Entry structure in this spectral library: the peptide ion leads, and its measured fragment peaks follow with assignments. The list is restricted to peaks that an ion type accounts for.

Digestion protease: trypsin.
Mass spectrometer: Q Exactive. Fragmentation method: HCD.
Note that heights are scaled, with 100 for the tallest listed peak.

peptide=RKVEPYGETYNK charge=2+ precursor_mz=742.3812
```
129.102,100 y1-H2O
130.086,30 y1-NH3
136.076,68 Y immonium
147.113,44 y1
187.072,6 internal-GE
199.108,7 internal-EP-CO
209.092,20 internal-EP-H2O
227.102,24 internal-EP
233.128,14 internal-PY-CO
237.123,15 internal-TY-CO
243.145,6 y2-H2O
244.129,31 y2-NH3
261.123,7 internal-PY
261.155,60 y2
265.118,7 internal-TY
268.177,8 b2-NH3
278.114,6 internal-YN
285.203,8 b2
288.118,7 internal-GET
356.276,7 a3
384.272,10 b3
407.194,6 y3-NH3
424.219,15 y3
447.189,7 internal-EPYG
480.250,15 b8^2
485.319,14 a4
496.288,11 b4-NH3
513.315,46 b4
521.770,14 b9-H2O^2
525.266,12 y4
530.775,15 b9^2
733.870,10 p-NH3^2
734.370,11 p-NH3^2 13C
745.434,16 a6
773.430,17 b6
830.450,11 b7
931.501,18 a8
942.476,6 b8-NH3
959.494,34 b8
971.446,8 y8
1032.547,24 a9
1042.530,20 b9-H2O
1060.544,17 b9
1195.611,41 a10
1223.604,12 b10
1337.652,11 b11
```
Probability: 99%